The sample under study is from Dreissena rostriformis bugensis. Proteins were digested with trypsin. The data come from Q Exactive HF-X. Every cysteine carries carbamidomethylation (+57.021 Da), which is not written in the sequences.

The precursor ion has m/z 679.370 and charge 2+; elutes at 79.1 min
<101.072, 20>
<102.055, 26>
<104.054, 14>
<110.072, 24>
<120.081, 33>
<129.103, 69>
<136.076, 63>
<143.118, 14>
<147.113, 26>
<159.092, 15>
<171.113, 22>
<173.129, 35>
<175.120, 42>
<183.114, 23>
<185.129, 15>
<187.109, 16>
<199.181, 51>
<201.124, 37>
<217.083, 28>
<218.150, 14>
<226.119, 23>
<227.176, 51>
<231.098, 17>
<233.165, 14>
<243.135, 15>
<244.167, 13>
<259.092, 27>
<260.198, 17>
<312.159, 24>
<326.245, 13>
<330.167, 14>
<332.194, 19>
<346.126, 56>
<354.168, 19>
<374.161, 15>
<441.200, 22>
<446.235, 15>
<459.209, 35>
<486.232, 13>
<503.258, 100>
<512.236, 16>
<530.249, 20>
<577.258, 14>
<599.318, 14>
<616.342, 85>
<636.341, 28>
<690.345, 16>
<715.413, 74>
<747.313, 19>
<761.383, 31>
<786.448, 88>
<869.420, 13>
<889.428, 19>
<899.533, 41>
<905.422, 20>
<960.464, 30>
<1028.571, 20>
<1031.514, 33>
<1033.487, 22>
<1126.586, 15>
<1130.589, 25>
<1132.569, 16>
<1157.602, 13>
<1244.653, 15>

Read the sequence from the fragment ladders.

The neutral mass of the precursor (m/z 679.370, 2+) is 1356.725 Da.

Reading the y ions from the C-terminus, with water plus a proton (19.018) as the start:
y1 147.113: +128.095 = K
y2 218.150: +71.037 = A
y3 332.194: +114.044 = N
y4 446.235: +114.041 = N
y5 503.258: +57.023 = G
y6 616.342: +113.084 = L/I
y7 715.413: +99.071 = V
y8 786.448: +71.035 = A
y9 899.533: +113.085 = L/I
y10 1028.571: +129.038 = E
y12 1244.653: +216.082 = possibly D + T, or E + S (order not shown)
The gap from the last y ion to the whole peptide (MH+) is 113.08, which corresponds to L/I

Reading the b ions from the N-terminus, with a proton (1.007) as the start:
b2 201.124: +200.117 = possibly L/I + S, or T + V (order not shown)
b3 330.167: +129.043 = E
b4 459.209: +129.042 = E

b 201.124 plus y 1244.653 differs from the neutral mass plus two protons by 87.04 = S

We match the spectrum to LSEELAVIGNNAK, calculated mass 1356.725 Da. The ladders do not distinguish L from I.

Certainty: 99%
What each peak is: 102.055 E immonium, 129.103 y1-H2O, 143.118 int. AV-CO, 147.113 y1, 171.113 int. AV, 173.129 a2, 183.114 b2-H2O, 185.129 int. LA, 201.124 b2, 217.083 int. SE, 218.150 y2, 231.098 int. EE-CO, 243.135 int. EL, 259.092 int. EE, 312.159 b3-H2O, 330.167 b3, 332.194 y3, 346.126 int. SEE, 441.200 b4-H2O, 446.235 y4, 459.209 b4, 486.232 y5-NH3, 503.258 y5, 599.318 y6-NH3, 616.342 y6, 715.413 y7, 786.448 y8, 899.533 y9, 1028.571 y10, 1244.653 y12